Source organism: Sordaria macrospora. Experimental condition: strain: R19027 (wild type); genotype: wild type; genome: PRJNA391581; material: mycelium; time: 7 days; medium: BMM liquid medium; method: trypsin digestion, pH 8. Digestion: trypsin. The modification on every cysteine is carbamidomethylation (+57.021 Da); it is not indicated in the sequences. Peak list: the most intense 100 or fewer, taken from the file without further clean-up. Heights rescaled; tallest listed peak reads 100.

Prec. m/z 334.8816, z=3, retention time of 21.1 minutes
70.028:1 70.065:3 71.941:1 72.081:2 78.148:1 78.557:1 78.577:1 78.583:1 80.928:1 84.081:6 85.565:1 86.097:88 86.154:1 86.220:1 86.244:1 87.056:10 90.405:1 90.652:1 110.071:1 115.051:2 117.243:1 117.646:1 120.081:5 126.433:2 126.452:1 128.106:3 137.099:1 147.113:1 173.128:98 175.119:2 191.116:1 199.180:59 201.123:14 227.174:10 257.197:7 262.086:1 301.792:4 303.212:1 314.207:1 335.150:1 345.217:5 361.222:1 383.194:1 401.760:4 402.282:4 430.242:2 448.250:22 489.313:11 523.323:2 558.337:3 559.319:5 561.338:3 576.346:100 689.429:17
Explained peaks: 147.113 is y(1), 303.212 is y(2), 402.282 is y(3), 489.313 is y(4), 576.346 is y(5), 689.429 is y(6), 345.217 is y(6)²⁺, 401.760 is y(7)²⁺, 201.123 is b(2), 314.207 is b(3), 558.337 is y(5)-H2O, 559.319 is y(5)-NH3, 173.128 is a(2), 199.180 is internal LL-CO, 227.174 is internal LL, 430.242 is internal SSVR, 72.081 is V immonium, 84.081 is K-NH3 immonium, 86.097 is L/I immonium
Sequence: SLLISSVRK, probability 99%
Molecular formula: C44H83N13O13 | Calculated mass: 1001.6233 Da | Precursor mass error: -0.4 ppm | Intensity explained: 84% | Taxon: Sordaria macrospora | Measured neutral mass: 1001.623 Da | Order taken from the database: S1-L2